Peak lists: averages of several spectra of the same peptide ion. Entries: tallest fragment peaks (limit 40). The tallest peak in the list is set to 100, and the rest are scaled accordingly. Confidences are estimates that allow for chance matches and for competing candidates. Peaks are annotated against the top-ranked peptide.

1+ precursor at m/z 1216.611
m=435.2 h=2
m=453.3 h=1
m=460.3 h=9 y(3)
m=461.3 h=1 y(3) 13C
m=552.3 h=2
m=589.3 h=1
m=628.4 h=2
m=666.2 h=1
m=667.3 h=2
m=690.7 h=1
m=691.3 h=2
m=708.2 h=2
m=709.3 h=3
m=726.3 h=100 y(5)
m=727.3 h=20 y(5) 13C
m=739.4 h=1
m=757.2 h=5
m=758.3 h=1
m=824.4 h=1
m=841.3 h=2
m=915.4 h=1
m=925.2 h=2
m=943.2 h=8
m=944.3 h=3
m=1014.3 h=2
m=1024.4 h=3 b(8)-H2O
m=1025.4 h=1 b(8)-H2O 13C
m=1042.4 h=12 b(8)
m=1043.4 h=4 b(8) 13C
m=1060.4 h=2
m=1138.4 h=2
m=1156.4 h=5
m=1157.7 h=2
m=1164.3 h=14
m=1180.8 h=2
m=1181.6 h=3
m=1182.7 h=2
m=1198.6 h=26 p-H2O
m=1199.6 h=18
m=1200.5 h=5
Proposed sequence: YLVDHEWVR 99%
PTMs: none
Elemental formula: C57H81N15O15
Monoisotopic mass: 1215.6037 Da
Matched intensity: 63%
Bonds covered: 3 of 8
Taxon: Escherichia coli
Order taken from the database: Y1-D4, H5-E6, W7-V8

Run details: Source organism: Escherichia coli. Frag. method: CID. Fragment masses are of low resolution, good to about 0.5 m/z.